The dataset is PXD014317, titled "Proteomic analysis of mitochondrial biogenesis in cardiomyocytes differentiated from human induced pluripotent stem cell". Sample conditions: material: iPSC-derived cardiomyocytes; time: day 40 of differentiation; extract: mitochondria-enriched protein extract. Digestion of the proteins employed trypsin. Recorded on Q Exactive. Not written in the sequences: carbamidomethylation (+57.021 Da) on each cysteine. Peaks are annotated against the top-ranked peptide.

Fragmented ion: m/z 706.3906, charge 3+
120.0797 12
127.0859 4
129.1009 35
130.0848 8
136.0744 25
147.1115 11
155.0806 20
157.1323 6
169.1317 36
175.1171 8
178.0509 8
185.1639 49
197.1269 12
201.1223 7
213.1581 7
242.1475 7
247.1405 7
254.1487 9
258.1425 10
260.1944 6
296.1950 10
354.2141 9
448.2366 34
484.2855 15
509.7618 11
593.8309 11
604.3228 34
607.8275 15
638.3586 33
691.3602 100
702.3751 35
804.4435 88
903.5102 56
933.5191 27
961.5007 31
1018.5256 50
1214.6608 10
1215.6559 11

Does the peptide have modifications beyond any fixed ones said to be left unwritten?
None to report.

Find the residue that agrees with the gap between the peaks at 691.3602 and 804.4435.
They sit 113.0833 apart, and that matches leucine or isoleucine (L/I) (residue mass 113.0841).

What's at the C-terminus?
K (lysine).

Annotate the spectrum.
y1 +K 147.1115 | y4 +TAE 448.2366 | y6 +GV 604.3228 | y7 +S 691.3602 | y8 +I 804.4435 | y9 +V 903.5102 | b2 +VL 213.1581 | b4 +DR 484.2855 | b6 +PG 638.3586 | b9 +PPE 961.5007 | b10 +G 1018.5256 | b10^2+ 509.7618 | b12 +PV 1214.6608 | b12^2+ 607.8275 | y1-H2O 129.1009 | y1-NH3 130.0848 | y2-H2O 258.1425 | a2 185.1639 | int. PG-CO 127.0859 | int. PG 155.0806 | int. PV-CO 169.1317 | int. PV 197.1269 | int. IS 201.1223 | int. GPV 254.1487 | int. PVV 296.1950 | b12 M+1 1215.6559

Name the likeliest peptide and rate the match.
VLDRPGPPEGPVVISGVTAEK, 99%

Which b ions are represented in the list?
b2, b4, b6, b9, b10 and b12.

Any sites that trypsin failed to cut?
Missed cleavages: none.